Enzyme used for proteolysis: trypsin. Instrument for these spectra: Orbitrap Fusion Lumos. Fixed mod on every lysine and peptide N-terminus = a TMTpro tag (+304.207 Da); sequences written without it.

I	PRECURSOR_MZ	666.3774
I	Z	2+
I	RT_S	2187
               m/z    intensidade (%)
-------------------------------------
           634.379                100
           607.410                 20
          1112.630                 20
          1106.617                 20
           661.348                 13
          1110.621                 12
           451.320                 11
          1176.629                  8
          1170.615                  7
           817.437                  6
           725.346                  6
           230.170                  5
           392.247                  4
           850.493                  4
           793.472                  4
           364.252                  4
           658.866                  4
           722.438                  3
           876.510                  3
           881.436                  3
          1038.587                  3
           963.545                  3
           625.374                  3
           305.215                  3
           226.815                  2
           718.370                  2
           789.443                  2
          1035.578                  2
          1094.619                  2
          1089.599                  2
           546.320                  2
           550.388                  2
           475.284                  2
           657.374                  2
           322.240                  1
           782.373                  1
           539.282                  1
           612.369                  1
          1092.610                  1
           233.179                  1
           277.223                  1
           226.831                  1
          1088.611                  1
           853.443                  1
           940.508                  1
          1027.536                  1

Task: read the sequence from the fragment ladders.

Converting the precursor at m/z 666.3774 (2+) to neutral mass gives 1330.740 Da.

Series: y; read from: C-terminus; start: water plus a proton (19.018):
y1 451.320: +432.302 = K(+304.21)
y2 550.388: +99.068 = V
y3 607.410: +57.022 = G
y4 722.438: +115.028 = D
y5 793.472: +71.034 = A
y6 940.508: +147.036 = M(+15.99)
Gap between the last y ion and the whole peptide (MH+): 391.24 = S with the terminal +304.21

b ladder (N-terminus first), start = proton (1.007):
b1 392.247: +391.240 = S with the terminal +304.21
b2 539.282: +147.035 = M(+15.99)
b? 725.346: +186.064 = a gap that may be W, or A + D, or E + G (this step gives no order)
b? 782.373: +57.027 = G
b? 881.436: +99.063 = V
Remainder from the last b ion to MH+ minus water: 432.30 = K(+304.21)

The matching sequence is SM(ox)ADGVK, which has a calculated mass of 1330.741 Da.

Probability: 0.99
Marked peaks: 305.22: cleaved tag, 364.25: a1, 392.25: b1, 451.32: y1, 475.28: b2-CH4SO, 539.28: b2, 546.32: b3-CH4SO, 550.39: y2, 607.41: y3, 634.38: p-CH4SO^2, 657.37: p-H2O^2, 661.35: b4-CH4SO, 718.37: b5-CH4SO, 722.44: y4, 725.35: b4, 782.37: b5, 793.47: y5, 817.44: b6-CH4SO, 853.44: a6, 876.51: y6-CH4SO, 881.44: b6, 940.51: y6